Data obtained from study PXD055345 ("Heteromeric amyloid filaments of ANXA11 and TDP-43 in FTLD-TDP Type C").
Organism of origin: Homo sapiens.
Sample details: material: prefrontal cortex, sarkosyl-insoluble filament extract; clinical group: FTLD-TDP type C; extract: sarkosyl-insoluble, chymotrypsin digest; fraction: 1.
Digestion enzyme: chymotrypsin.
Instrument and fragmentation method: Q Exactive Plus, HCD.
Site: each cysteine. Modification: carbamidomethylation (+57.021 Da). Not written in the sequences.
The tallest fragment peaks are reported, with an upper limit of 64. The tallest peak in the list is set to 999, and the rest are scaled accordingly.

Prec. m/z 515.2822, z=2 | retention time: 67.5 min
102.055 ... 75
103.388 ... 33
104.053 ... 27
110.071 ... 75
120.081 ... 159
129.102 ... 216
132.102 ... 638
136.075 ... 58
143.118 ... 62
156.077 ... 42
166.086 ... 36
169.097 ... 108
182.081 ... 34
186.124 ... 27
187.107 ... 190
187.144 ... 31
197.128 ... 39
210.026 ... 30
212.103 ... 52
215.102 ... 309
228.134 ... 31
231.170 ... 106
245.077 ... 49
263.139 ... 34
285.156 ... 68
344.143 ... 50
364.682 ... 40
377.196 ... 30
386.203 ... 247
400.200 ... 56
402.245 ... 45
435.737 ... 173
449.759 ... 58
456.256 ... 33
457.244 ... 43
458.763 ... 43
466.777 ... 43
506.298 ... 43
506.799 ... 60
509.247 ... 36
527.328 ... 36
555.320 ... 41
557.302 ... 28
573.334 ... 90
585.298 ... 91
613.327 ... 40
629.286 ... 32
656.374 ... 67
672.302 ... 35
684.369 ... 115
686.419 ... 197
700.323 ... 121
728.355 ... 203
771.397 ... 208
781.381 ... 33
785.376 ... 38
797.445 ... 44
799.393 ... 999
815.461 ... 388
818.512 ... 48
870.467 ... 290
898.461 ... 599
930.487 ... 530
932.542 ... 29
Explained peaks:
immonium E: 102.055
y1: 132.102
a2: 187.107
b2: 215.102
y2: 231.170
internal DE: 245.077
b3: 344.143
b6(2+): 364.682
b7(2+): 400.200
internal LRDA: 456.256
y5-H2O: 555.320
y5: 573.334
b5: 613.327
y6: 686.419
b6: 728.355
a7: 771.397
b7-H2O: 781.381
y7-H2O: 797.445
b7: 799.393
y7: 815.461
a8: 870.467
b8: 898.461
y8: 930.487
Peptide call: VDELRDAVL [99%]
Mods: none
Mass error: -0.4 ppm
Explained intensity: 67%
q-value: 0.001